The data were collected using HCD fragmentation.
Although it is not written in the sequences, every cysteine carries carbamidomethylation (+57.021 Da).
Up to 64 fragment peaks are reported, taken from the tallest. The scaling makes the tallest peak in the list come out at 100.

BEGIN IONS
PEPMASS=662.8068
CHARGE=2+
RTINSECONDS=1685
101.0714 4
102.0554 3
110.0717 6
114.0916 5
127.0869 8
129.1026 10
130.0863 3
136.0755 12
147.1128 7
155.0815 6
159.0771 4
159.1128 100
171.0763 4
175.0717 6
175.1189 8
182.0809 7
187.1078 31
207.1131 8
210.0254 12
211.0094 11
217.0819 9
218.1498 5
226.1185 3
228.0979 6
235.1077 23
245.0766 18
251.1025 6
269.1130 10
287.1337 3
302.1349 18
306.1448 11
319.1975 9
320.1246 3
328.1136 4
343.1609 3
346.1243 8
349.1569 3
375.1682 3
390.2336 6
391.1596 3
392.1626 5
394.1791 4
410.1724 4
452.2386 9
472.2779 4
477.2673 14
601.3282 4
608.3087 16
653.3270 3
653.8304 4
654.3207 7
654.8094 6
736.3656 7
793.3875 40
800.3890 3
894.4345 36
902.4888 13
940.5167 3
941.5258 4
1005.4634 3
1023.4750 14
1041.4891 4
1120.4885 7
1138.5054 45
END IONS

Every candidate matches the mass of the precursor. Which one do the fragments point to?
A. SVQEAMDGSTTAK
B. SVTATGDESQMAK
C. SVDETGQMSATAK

Answer: C

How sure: confident
Fragment annotation: 147.1128 y(1), 218.1498 y(2), 319.1975 y(3), 390.2336 y(4), 477.2673 y(5), 608.3087 y(6), 736.3656 y(7), 793.3875 y(8), 894.4345 y(9), 1023.4750 y(10), 1138.5054 y(11), 187.1078 b(2), 302.1349 b(3), 129.1026 y(1)-H2O, 130.0863 y(1)-NH3, 1005.4634 y(10)-H2O, 1120.4885 y(11)-H2O, 159.1128 a(2), 159.0771 int TG, 217.0819 int DE-CO, 245.0766 int DE, 287.1337 int TGQ, 328.1136 int DET-H2O, 346.1243 int DET, 101.0714 immonium Q, 102.0554 immonium E